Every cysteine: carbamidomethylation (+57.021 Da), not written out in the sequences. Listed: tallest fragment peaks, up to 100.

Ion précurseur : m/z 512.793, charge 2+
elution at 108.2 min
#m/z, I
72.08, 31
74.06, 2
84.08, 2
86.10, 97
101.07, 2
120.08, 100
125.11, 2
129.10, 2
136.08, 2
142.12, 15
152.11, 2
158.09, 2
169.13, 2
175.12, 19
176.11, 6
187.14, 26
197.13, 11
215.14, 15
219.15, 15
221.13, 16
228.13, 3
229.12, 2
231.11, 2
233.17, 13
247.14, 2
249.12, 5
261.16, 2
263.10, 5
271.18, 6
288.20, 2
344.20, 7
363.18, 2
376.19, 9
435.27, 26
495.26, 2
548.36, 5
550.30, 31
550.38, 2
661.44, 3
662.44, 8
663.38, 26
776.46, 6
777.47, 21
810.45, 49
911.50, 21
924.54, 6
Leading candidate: ITFIDFLR
P(correct): 0.99
Lower-ranked matches: none found
PTMs: none; Theoretical neutral mass: 1023.5753 Da; Matched intensity: 78%; Backbone bonds with an ion: 7 of 7; Observed mass: 1023.571 Da; Residues whose order the peaks leave open: none
Fragment annotation: 74.06 Imm-T | 86.10 Imm-L/I | 120.08 Imm-F | 158.09 y1-17 | 175.12 y1 | 187.14 a2 | 197.13 b2-18 | 215.14 b2 | 221.13 int(TF-28) | 229.12 int(ID) | 231.11 int(TF-18) | 233.17 int(FI-28) | 249.12 int(TF) | 261.16 int(FI) | 263.10 int(DF) | 271.18 y2-17 | 288.20 y2 | 344.20 b3-18 | 376.19 int(FID) | 435.27 y3 | 550.30 y4 | 663.38 y5 | 810.45 y6 | 911.50 y7

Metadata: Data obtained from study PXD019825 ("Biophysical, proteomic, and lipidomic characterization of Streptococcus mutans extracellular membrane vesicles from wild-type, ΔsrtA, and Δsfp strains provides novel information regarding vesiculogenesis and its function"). Sample source (organism): Streptococcus mutans serotype C. Conditions of this sample: material: cytoplasmic membrane; medium: Terleckyj defined medium; genotype: sfp deletion. Digestion enzyme: trypsin. For these measurements the instrument was Q Exactive HF.